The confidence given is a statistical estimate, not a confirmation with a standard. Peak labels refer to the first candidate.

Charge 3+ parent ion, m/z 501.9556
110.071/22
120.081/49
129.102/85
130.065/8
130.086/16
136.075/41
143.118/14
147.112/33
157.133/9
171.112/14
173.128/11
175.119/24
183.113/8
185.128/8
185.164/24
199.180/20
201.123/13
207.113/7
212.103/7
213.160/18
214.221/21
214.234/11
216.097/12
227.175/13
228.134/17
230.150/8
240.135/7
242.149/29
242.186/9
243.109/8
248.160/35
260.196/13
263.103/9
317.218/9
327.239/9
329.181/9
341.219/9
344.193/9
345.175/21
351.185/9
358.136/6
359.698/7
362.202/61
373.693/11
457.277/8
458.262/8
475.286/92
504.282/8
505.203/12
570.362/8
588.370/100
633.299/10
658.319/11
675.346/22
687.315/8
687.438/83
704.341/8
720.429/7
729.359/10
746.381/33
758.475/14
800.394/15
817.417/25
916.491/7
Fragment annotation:
- y1 +K, 147.11
- y2 +T, 248.16
- y3 +N, 362.20
- y4 +L, 475.29
- y5 +I, 588.37
- y6 +V, 687.44
- y7 +A, 758.48
- b2 +IK, 242.19
- b4 +FD, 504.28
- b6 +GN, 675.35
- b7 +A, 746.38
- b7^2, 373.69
- b8 +A, 817.42
- b9 +V, 916.49
- y1-H2O, 129.10
- y1-NH3, 130.09
- y2-H2O, 230.15
- y3-H2O, 344.19
- y3-NH3, 345.18
- y4-H2O, 457.28
- y4-NH3, 458.26
- y5-H2O, 570.36
- b6-NH3, 658.32
- b7-NH3, 729.36
- b8-NH3, 800.39
- internal AV-CO, 143.12
- internal AV, 171.11
- internal VI-CO, 185.16
- internal IL-CO, 199.18
- internal VI, 213.16
- internal NT, 216.10
- internal IL, 227.18
- internal LN, 228.13
- internal AAV, 242.15
- internal GNA, 243.11
- internal FD, 263.10
- internal LNT, 329.18
- internal ILN, 341.22
- internal DGNA, 358.14
- imm(F), 120.08
Top hit: IKFDGNAAVILNTK (prob. 99%)
Mods: none
Formula: C68H114N18O20
Calculated mass: 1502.8457 Da
Precursor mass error: -0.5 ppm
Backbone bonds with an ion: 10 of 13
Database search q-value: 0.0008

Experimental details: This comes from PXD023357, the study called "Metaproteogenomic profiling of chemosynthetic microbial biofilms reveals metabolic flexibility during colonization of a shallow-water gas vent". Sample details: organism: microbial mat metagenome (Epsilon- and Gammaproteobacteria); material: filamentous microbial biofilm; setting: shallow-water marine gas vent, about 3 m depth; extract: total protein, Laemmli buffer and urea, in-gel trypsin digest; method: label-free nanoLC-MS/MS, C18, Q Exactive HF, data-dependent acquisition. Proteins were digested with trypsin.